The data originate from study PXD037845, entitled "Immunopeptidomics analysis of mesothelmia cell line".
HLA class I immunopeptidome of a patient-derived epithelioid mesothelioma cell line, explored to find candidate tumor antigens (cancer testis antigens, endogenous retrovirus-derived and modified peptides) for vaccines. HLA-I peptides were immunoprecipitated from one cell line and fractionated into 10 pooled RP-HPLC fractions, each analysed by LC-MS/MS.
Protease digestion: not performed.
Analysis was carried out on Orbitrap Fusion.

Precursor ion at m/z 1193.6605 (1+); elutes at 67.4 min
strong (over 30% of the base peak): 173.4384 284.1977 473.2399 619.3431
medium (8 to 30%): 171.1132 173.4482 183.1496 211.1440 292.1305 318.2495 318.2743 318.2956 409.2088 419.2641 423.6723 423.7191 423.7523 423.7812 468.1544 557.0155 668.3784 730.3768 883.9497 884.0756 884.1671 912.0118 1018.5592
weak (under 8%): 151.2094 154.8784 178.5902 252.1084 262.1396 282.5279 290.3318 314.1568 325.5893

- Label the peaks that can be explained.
  262.1396 -> y2 +DK; 409.2088 -> y3 +F; 619.3431 -> y5 +PL; 171.1132 -> b2 +AV; 284.1977 -> b3 +L; 730.3768 -> y6-NH3; 473.2399 -> PLFD internal

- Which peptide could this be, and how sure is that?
  1. AVLYQPLFDK (0.99)

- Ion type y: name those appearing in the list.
  y2, y3 and y5.